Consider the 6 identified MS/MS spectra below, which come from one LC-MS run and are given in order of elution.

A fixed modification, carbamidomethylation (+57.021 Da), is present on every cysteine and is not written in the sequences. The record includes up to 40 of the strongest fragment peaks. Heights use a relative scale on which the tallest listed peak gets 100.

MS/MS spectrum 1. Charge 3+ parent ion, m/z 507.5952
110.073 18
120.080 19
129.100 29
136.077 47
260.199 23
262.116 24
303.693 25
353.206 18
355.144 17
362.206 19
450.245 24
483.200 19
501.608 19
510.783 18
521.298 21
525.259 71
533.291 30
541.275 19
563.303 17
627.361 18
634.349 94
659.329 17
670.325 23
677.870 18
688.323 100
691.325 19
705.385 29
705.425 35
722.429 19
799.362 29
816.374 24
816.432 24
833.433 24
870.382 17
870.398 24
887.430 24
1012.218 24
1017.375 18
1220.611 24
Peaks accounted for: 688.323 (y(5)), 525.259 (y(4)), 136.077 (imm Y), 799.362 (y(6)-NH3), 816.374 (y(6)), 870.398 (y(7)-NH3), 887.430 (y(7)), 450.245 (b(5)), 816.432 (b(9)-NH3), 670.325 (y(5)-H2O), 362.206 (y(3)), 353.206 (b(8)²⁺), 110.073 (imm H)
Proposed peptide: AGLHAALAQYYQSK [probable, 90%]

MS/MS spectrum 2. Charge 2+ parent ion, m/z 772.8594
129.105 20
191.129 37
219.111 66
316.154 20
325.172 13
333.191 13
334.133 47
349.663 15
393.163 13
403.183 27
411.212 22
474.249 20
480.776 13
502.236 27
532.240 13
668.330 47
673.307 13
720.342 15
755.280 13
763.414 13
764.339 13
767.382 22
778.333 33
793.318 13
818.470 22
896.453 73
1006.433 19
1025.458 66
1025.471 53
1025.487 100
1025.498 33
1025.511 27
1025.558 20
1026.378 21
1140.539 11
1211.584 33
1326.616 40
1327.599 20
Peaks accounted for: 896.453 (y(7)), 219.111 (b(2)), 1025.471 (y(8)), 668.330 (y(5)), 1326.616 (y(11)), 778.333 (b(7)), 1211.584 (y(10)), 502.236 (b(5)-H2O), 767.382 (y(6)), 316.154 (int(SVE)), 1006.433 (b(9)), 764.339 (parent-NH3²⁺)
Proposed peptide: FADSVEEVEQYTK [confident, 99%]

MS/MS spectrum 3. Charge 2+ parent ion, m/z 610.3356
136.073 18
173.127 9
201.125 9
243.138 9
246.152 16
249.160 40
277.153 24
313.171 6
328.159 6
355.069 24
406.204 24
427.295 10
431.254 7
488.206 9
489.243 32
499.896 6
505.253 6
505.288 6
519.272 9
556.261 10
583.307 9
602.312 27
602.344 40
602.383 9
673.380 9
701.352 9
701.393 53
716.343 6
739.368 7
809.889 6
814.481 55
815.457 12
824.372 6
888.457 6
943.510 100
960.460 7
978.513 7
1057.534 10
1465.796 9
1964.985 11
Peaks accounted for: 943.510 (y(8)), 814.481 (y(7)), 701.393 (y(6)), 249.160 (a(2)), 489.243 (y(4)), 406.204 (b(3)), 277.153 (b(2)), 136.073 (imm Y), 246.152 (y(2)), 519.272 (b(4))
Proposed peptide: YLELVINEAR [confident, 99%]

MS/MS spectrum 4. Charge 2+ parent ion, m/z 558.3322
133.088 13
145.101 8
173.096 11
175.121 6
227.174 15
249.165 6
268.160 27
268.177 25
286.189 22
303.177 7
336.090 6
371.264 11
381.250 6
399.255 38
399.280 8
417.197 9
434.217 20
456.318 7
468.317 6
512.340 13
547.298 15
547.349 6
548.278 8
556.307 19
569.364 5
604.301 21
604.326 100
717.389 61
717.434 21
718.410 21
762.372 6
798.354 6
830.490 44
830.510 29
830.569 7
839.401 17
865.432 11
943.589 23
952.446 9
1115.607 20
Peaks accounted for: 604.326 (y(5)), 830.490 (y(7)), 399.255 (b(4)), 943.589 (y(8)), 434.217 (y(3)), 547.298 (y(4)), 512.340 (b(5)), 371.264 (a(4)), 417.197 (y(3)-NH3), 303.177 (y(2)), 175.121 (y(1)), 381.250 (b(4)-H2O), 569.364 (b(6))
Proposed peptide: ATIIIGLMQR [confident, 99%]

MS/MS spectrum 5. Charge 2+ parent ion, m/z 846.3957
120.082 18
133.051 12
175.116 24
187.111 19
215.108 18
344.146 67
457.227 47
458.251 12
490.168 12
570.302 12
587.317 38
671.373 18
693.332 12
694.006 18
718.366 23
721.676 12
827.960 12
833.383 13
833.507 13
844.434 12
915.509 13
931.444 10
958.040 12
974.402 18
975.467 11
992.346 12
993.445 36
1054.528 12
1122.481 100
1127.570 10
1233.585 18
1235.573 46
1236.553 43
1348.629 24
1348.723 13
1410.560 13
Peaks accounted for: 1122.481 (y(9)), 344.146 (b(3)), 457.227 (b(4)), 1235.573 (y(10)), 993.445 (y(8)), 175.116 (y(1)), 1348.629 (y(11)), 718.366 (y(6)), 974.402 (b(8)), 833.383 (y(7)), 570.302 (b(5))
Proposed peptide: DVEIIECDMPLAMR [probable, 90%]

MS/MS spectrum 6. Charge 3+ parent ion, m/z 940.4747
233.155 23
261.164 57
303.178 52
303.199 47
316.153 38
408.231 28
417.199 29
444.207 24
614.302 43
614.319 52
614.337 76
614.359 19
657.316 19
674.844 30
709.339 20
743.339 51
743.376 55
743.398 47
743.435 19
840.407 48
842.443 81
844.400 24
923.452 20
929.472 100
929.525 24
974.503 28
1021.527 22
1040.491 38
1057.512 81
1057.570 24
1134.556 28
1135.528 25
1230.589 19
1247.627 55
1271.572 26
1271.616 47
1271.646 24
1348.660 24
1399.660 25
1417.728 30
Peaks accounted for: 929.472 (y(8)), 842.443 (y(7)), 1057.512 (y(9)), 261.164 (b(2)), 1247.627 (b(10)), 743.376 (y(6)), 303.178 (y(2)), 614.319 (y(5)), 1271.616 (y(11)), 1040.491 (y(9)-NH3), 316.153 (int(SID)), 417.199 (int(TSID)), 974.503 (b(8)), 1134.556 (b(9)), 408.231 (b(3)), 444.207 (int(QSVE)), 844.400 (b(7)-NH3), 1348.660 (b(11)), 923.452 (y(16)²⁺), 1230.589 (b(10)-NH3)
Proposed peptide: FLFPQNNLCITSIDVQSVEPVDQR [confident, 99%]

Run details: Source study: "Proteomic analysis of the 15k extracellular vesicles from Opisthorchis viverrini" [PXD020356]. The specimen is from Opisthorchis viverrini. The study characterises the proteome of the larger extracellular vesicles (microvesicles pelleting at 15,000 g) released by the liver fluke Opisthorchis viverrini. Vesicles were split into surface-exposed peptides, luminal cargo and membrane-associated proteins, and each fraction was analysed by LC-MS/MS. 15k EVs trypsin-shaved for surface peptides; sonicated to release cargo; pellet solubilised in Triton X-100/SDS for membrane proteins; SDS-PAGE in-gel digestion; Zip-Tip desalting; nanoLC C18 3-40% acetonitrile gradient; TripleTOF 6600 positive-mode IDA. Sample details: material: extracellular vesicles pelleting at 15,000 g (microvesicles); extract: EV cargo (luminal) proteins. The digesting enzyme was trypsin. Analysis was carried out on TripleTOF 6600.